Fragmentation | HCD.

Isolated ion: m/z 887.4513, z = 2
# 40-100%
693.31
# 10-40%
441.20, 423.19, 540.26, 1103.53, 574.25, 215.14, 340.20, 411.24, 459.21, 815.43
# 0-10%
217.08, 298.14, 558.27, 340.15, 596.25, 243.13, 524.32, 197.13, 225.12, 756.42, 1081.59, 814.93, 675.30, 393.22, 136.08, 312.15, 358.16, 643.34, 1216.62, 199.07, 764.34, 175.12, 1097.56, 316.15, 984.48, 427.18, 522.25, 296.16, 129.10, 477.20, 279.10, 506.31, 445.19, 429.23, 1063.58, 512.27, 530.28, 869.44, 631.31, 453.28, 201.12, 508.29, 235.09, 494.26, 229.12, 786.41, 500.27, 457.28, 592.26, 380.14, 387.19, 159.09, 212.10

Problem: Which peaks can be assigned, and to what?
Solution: y2 +DT = 235.09, y5 +PTY = 596.25, y6 +P = 693.31, y7 +A = 764.34, y10 +PNK = 1103.53, y11 +L = 1216.62, b2 +EI = 243.13, b3 +D = 358.16, b4 +T = 459.21, b5 +V = 558.27, b10 = 1081.59, y2-18 = 217.08, y3-18 = 380.14, y6-18 = 675.30, b2-18 = 225.12, b3-18 = 340.15, b4-18 = 441.20, b5-18 = 540.26, b10-18 = 1063.58, a2 = 215.14, a5 = 530.28, int TV = 201.12, int PN = 212.10, int ID = 229.12, int YD = 279.10, int PPT = 296.16, int DTV-18 = 298.14, int DTV = 316.15, int PNK = 340.20, int PNKA = 411.24, int IDTV = 429.23, int LPNK = 453.28, int PTYD = 477.20, int PNKAP = 508.29, int PPTYD = 574.25, imm Y = 136.08

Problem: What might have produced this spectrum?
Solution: {"EIDTVLPNKAPPTYDT": 0.99}

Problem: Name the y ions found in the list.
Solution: y2, y5, y6, y7, y10 and y11.